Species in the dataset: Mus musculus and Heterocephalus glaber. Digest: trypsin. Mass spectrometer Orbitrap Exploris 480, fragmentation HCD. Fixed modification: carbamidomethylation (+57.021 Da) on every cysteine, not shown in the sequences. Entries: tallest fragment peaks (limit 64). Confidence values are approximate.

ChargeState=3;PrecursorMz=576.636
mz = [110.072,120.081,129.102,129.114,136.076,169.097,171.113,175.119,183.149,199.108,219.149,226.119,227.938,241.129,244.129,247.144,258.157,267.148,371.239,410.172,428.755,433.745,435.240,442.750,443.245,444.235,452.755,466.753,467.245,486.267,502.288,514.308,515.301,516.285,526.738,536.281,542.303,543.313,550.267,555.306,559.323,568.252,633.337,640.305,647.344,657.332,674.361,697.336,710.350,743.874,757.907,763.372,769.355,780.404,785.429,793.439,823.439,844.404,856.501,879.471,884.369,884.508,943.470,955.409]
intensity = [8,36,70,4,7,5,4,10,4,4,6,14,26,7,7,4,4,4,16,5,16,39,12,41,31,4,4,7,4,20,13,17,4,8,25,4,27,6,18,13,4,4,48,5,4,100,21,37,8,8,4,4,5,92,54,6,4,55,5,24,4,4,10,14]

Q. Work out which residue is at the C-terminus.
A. Arginine, written R.

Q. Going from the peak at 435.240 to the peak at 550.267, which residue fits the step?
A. Delta = 115.027; match: aspartate (D) (residue mass 115.027).

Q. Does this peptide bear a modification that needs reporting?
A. Yes, report oxidation on M13.

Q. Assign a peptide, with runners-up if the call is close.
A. TRANVDKVFFDLM(+15.99)R (99%)

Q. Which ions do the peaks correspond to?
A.
657.332: b6
780.404: y6-CH4SO
844.404: y6
785.429: b7
633.337: y5-CH4SO
442.750: b8++
433.745: b8-H2O++
697.336: y5
120.081: imm F
542.303: b5
879.471: y7-CH4SO
486.267: y4-CH4SO
550.267: y4
514.308: a5
371.239: y3-CH4SO
555.306: precursor-CH4SO+++
435.240: y3
943.470: y7
175.119: y1
516.285: b9++
241.129: b2-NH3
244.129: internal-DK
219.149: internal-VF-CO
856.501: a8
640.305: b6-NH3
410.172: internal-FFD
258.157: b2
129.114: imm R
884.508: b8
247.144: internal-VF
536.281: y8++